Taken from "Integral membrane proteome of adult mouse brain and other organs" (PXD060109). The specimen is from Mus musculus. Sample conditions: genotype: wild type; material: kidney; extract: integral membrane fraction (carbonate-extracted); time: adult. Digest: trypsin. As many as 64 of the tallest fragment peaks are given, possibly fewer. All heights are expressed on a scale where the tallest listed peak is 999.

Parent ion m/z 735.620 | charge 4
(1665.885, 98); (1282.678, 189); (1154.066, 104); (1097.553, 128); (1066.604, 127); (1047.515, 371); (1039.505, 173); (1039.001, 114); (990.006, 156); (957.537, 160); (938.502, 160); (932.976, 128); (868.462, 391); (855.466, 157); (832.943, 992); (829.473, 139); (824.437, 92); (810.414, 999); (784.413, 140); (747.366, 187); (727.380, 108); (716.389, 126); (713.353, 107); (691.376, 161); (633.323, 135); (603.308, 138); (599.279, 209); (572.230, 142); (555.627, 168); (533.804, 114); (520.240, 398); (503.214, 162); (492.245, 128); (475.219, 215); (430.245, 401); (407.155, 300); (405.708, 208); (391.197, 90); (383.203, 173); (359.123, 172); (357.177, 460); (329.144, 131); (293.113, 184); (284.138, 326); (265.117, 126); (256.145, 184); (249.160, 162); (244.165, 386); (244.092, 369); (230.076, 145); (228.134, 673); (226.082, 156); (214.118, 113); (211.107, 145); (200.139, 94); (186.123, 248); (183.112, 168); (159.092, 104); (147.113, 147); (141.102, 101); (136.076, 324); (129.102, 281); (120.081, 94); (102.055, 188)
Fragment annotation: y(7) 810.414, y(14)(2+) 832.943, b(2) 228.134, b(3) 357.177, y(3) 430.245, b(4) 520.240, y(15)(2+) 868.462, y(2) 244.165, y(18)(2+) 1047.515, internal NE 244.092, internal PW 284.138, imm. Y 136.076, internal NEY 407.155, y(1)-18 129.102, internal NV-28 186.123, y(5)-17 599.279, y(7)(2+) 405.708, y(11) 1282.678, imm. E 102.055, b(6) 747.366, internal PW-28 256.145, internal EY 293.113, y(18)-17(2+) 13C 1039.505, y(14)(3+) 555.627, b(4)-17 503.214, y(12)(2+) 691.376, y(8) 938.502, y(17)(2+) 990.006, internal NE-18 226.082, y(1) 147.113, internal DN 230.076, b(2)-17 211.107, y(13)(2+) 784.413, b(5) 633.323, internal NVD 329.144, a(4) 492.245, y(16)(2+) 932.976, y(9) 1066.604, internal EY-28 265.117, y(9)(2+) 533.804, y(18)-17(2+) 1039.001, internal NV 214.118, internal PWVTDK 727.380, y(6) 713.353, imm. W 159.092, y(20)(2+) 1154.066, a(2) 200.139, y(14)-17(2+) 824.437, internal YIN 391.197
Putative IDs:
1. INEYINVDNEAPWVTDKKPPADWPK (99%)
Modified residues: none
Elemental formula: C135H199N33O41
Matched intensity: 84%
Bond coverage: 20 of 24
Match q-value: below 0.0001